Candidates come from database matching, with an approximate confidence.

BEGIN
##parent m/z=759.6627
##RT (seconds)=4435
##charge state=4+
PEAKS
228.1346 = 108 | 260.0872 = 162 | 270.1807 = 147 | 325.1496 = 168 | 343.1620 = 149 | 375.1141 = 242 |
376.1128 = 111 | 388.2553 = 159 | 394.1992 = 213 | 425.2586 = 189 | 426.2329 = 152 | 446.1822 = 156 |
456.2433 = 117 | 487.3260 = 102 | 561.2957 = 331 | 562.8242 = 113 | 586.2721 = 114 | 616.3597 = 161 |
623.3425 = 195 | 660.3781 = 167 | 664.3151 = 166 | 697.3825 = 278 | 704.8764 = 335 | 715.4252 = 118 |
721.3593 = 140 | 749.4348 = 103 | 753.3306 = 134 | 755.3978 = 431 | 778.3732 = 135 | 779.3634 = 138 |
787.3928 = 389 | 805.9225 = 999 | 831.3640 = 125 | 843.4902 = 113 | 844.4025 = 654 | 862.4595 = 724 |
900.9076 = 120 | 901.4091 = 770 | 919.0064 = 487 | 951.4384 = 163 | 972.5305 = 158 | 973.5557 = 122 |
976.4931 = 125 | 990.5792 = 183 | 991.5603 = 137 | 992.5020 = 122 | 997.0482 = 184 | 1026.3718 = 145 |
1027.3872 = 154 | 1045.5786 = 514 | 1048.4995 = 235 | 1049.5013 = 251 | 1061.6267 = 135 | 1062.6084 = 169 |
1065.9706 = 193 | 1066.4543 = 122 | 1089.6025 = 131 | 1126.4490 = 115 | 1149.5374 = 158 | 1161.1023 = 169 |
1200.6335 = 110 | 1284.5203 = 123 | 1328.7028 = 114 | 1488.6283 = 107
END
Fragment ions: y3 425.2586 | y9 976.4931 | y11++ 623.3425 | y12++ 704.8764 | y13++ 755.3978 | y14++ 805.9225 | y15++ 862.4595 | y16++ 919.0064 | y18++ 997.0482 | y19++ 1045.5786 | y19+++ 697.3825 | b3 270.1807 | b5-H2O 426.2329
Peptide call: AVVSSVATGSSPGVILTTYLRPGGQPDLHR 90%
Precursor mass error: +0.6 ppm
Cleavages seen: 11 of 29
Species: Bos taurus
Observed mass: 3034.622 Da
Residues the ladder does not order: A1-V3, S4-S11, G13-V14, L20-R21, P22-D27, L28-R30

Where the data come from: Organism of origin: Bos taurus. The protease here was trypsin. Instrument = Q Exactive HF.